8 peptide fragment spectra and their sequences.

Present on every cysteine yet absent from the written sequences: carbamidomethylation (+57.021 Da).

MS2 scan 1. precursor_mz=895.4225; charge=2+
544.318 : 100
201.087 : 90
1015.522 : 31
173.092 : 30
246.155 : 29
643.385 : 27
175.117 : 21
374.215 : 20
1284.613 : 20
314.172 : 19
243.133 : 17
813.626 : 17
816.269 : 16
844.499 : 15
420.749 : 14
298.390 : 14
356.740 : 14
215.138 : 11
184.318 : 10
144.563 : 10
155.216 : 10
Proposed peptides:
#1 AEIEGEM(+15.99)GDAQVGLQAR: 90%
PTMs: oxidation on M7 | Molecular formula: C72H120N22O29S | Bond coverage: 7 of 16 | Protein: Protein RecA (recA, Q31RD9) | Protein positions: 158-174
Fragment matches: 173.092 [a2]; 175.117 [y1]; 201.087 [b2]; 215.138 [EI-CO internal]; 243.133 [EI internal]; 246.155 [y2]; 314.172 [b3]; 374.215 [y3]; 544.318 [y5]; 643.385 [y6]

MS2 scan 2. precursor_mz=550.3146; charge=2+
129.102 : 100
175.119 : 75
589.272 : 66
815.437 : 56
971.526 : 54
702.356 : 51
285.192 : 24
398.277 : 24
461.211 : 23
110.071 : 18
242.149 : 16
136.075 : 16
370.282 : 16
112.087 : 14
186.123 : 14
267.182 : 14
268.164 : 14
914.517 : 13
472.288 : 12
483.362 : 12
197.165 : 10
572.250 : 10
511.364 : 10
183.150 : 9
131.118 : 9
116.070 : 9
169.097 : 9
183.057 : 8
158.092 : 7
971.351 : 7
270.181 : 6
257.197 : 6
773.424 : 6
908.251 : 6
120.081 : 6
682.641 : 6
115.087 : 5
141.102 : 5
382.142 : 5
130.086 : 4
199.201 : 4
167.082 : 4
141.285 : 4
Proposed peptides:
#1 KGVLIQGNDR: 99%
PTMs: none | Molecular formula: C46H82N16O15 | Bond coverage: 7 of 9 | Protein: Elongation factor G (fusA, Q31PV4) | Protein positions: 246-255
Fragment matches: 112.087 [R-NH3 immonium]; 158.092 [y1-NH3]; 169.097 [b2-NH3]; 175.119 [y1]; 186.123 [b2]; 242.149 [IQ internal]; 257.197 [a3]; 267.182 [b3-H2O]; 268.164 [b3-NH3]; 270.181 [GVL internal]; 285.192 [b3]; 370.282 [a4]; 398.277 [b4]; 461.211 [y4]; 483.362 [a5]; 511.364 [b5]; 572.250 [y5-NH3]; 589.272 [y5]; 702.356 [y6]; 815.437 [y7]; 914.517 [y8]; 971.526 [y9]

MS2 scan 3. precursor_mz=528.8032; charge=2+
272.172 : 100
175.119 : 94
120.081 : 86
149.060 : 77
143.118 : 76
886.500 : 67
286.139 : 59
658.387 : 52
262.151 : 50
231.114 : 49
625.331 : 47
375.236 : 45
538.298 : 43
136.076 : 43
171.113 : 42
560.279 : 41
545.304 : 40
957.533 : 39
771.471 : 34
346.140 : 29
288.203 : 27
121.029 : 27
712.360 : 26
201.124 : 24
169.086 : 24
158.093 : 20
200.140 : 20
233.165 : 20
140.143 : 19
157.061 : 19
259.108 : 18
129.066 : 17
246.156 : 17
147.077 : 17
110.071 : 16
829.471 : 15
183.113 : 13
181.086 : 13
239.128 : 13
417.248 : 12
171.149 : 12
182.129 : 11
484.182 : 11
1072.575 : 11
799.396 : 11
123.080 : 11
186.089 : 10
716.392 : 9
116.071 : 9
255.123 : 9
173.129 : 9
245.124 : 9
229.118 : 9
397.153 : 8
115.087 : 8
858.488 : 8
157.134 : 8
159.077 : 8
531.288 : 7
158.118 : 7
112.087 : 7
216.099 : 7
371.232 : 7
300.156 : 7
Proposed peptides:
#1 VADLLQEIR: 90%
PTMs: none | Molecular formula: C46H81N13O15 | Bond coverage: 8 of 8 | Protein: Tryptophan synthase alpha chain (trpA, Q31R76) | Protein positions: 192-200
Fragment matches: 112.087 [R-NH3 immonium]; 143.118 [a2]; 158.093 [y1-NH3]; 171.113 [b2]; 175.119 [y1]; 286.139 [b3]; 288.203 [y2]; 300.156 [ADL internal]; 417.248 [y3]; 545.304 [y4]; 658.387 [y5]; 771.471 [y6]; 886.500 [y7]; 957.533 [y8]

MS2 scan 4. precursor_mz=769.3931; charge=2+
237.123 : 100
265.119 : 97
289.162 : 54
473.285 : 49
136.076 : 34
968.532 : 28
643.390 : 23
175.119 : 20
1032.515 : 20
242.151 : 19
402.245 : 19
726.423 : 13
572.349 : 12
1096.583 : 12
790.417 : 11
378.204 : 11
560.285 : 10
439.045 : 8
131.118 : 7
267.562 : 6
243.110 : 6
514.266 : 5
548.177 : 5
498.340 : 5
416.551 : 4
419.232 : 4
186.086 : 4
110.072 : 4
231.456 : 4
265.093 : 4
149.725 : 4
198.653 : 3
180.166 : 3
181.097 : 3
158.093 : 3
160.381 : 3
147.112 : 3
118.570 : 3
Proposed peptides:
#1 TYLQNQM(+15.99)AVALGGR: 99%
PTMs: oxidation on M7 | Molecular formula: C65H108N20O21S | Bond coverage: 10 of 13 | Protein: ATP-dependent zinc metalloprotease FtsH (ftsH, Q31RJ0) | Protein positions: 469-482
Fragment matches: 136.076 [Y immonium]; 158.093 [y1-NH3]; 175.119 [y1]; 237.123 [a2]; 242.151 [LQ internal]; 243.110 [QN internal]; 265.119 [b2]; 289.162 [y3]; 378.204 [b3]; 402.245 [y4]; 473.285 [y5]; 572.349 [y6]; 643.390 [y7]; 726.423 [y8-CH4SO]; 790.417 [y8]; 968.532 [y10-CH4SO]; 1032.515 [y10]; 1096.583 [y11-CH4SO]

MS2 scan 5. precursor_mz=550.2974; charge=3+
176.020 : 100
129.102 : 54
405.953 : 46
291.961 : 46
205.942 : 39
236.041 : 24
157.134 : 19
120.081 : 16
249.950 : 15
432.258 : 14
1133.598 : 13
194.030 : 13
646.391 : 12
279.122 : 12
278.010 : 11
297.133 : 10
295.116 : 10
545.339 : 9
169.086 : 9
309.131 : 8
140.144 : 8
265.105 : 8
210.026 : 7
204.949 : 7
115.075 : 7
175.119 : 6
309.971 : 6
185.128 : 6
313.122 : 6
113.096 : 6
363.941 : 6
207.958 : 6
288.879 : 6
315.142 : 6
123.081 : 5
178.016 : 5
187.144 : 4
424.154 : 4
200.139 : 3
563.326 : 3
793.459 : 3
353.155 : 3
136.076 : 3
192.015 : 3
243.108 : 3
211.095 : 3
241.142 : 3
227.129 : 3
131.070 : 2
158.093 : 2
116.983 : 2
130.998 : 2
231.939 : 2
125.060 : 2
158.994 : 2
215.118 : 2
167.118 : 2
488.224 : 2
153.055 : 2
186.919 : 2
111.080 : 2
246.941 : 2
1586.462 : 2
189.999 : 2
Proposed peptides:
#1 KMGAKPGDAFTISLGR: 90%
PTMs: none | Molecular formula: C72H121N21O21S | Bond coverage: 6 of 15 | Protein: SpoVT-AbrB domain-containing protein (Synpcc7942_2255, Q31KY4) | Protein positions: 101-116
Fragment matches: 120.081 [F immonium]; 158.093 [y1-NH3]; 175.119 [y1]; 432.258 [y4]; 545.339 [y5]; 646.391 [y6]; 793.459 [y7]; 1133.598 [y11]

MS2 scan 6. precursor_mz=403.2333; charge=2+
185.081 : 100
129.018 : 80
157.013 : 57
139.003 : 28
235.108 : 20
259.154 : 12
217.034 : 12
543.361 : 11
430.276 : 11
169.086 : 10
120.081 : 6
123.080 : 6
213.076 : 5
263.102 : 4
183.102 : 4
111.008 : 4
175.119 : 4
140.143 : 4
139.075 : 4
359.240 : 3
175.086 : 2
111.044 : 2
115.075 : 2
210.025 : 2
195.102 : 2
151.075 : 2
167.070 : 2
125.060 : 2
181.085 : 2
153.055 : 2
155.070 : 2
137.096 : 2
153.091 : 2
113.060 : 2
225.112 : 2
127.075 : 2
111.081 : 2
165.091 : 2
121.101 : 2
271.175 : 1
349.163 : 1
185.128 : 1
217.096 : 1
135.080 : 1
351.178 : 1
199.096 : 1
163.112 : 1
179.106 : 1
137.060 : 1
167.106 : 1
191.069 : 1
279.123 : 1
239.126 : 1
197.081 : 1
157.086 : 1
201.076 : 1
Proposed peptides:
#1 DFLAALR: 90%
PTMs: none | Molecular formula: C37H60N10O10 | Bond coverage: 4 of 6
Fragment matches: 120.081 [F immonium]; 175.119 [y1]; 235.108 [a2]; 263.102 [b2]; 271.175 [y2-NH3]; 359.240 [y3]; 430.276 [y4]; 543.361 [y5]

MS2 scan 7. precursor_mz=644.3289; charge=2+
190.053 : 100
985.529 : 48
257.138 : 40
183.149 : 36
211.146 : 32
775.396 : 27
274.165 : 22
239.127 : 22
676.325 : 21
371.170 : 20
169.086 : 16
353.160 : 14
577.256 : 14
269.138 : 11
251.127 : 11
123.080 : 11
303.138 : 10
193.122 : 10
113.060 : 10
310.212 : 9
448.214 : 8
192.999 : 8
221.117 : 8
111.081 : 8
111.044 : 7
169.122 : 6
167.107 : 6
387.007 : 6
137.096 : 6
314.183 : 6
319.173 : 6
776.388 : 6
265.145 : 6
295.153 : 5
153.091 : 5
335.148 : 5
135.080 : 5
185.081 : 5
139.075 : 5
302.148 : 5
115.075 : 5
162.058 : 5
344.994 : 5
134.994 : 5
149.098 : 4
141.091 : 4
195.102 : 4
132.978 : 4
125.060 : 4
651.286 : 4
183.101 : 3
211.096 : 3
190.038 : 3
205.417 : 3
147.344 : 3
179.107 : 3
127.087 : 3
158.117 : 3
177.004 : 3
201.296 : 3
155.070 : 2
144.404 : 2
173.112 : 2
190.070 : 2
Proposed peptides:
#1 (+42.01)-M(+15.99)IPIVVEESGR: 90%
PTMs: acetylation on the N-terminus and oxidation on M1 | Molecular formula: C55H94N14O19S | Bond coverage: 7 of 10 | Protein: ATP-dependent Clp protease proteolytic subunit 1 (clpP1, P54415) | Protein positions: 1-11
Fragment matches: 162.058 [a1]; 190.053 [b1]; 302.148 [y3-NH3]; 303.138 [b2]; 310.212 [PIV internal]; 319.173 [y3]; 448.214 [y4]; 577.256 [y5]; 676.325 [y6]; 775.396 [y7]; 985.529 [y9]

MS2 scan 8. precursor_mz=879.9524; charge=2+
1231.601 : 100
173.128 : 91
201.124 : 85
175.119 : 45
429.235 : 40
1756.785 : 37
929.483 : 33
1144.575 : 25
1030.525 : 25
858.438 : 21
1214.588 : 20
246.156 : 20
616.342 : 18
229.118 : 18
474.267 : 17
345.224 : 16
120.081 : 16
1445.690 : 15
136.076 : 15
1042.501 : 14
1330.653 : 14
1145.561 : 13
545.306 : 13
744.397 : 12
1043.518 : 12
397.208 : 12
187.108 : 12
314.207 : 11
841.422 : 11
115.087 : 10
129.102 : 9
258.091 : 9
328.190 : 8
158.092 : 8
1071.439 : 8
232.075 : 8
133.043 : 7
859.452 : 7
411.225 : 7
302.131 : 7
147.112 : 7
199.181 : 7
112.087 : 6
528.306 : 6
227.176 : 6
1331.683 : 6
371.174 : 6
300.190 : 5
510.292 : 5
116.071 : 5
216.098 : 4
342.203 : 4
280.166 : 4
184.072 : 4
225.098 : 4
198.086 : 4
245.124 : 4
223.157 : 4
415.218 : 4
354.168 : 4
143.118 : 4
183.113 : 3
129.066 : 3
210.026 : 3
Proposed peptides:
#1 SILDVSNTANQAAEVAR: 99%
PTMs: none | Molecular formula: C72H123N23O28 | Bond coverage: 15 of 16
Fragment matches: 112.087 [R-NH3 immonium]; 158.092 [y1-NH3]; 173.128 [a2]; 175.119 [y1]; 183.113 [b2-H2O]; 187.108 [VS internal]; 198.086 [NT-H2O internal]; 199.181 [IL-CO internal]; 201.124 [b2]; 216.098 [NT internal]; 227.176 [IL internal]; 229.118 [LD internal]; 246.156 [y2]; 314.207 [b3]; 342.203 [ILD internal]; 345.224 [y3]; 411.225 [b4-H2O]; 415.218 [LDVS internal]; 429.235 [b4]; 474.267 [y4]; 510.292 [b5-H2O]; 528.306 [b5]; 545.306 [y5]; 616.342 [y6]; 744.397 [y7]; 841.422 [y8-NH3]; 858.438 [y8]; 929.483 [y9]; 1030.525 [y10]; 1144.575 [y11]; 1214.588 [b12]; 1231.601 [y12]; 1330.653 [y13]; 1445.690 [y14]

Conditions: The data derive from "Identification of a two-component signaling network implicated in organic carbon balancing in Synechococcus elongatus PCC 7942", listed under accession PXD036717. The sample analysed here came from Synechococcus elongatus PCC 7942 = FACHB-805. Cleavage enzyme: trypsin. Acquired on Q Exactive. Peaks come from MaxQuant's processed lists, in which most multiply charged fragments are given as 1+.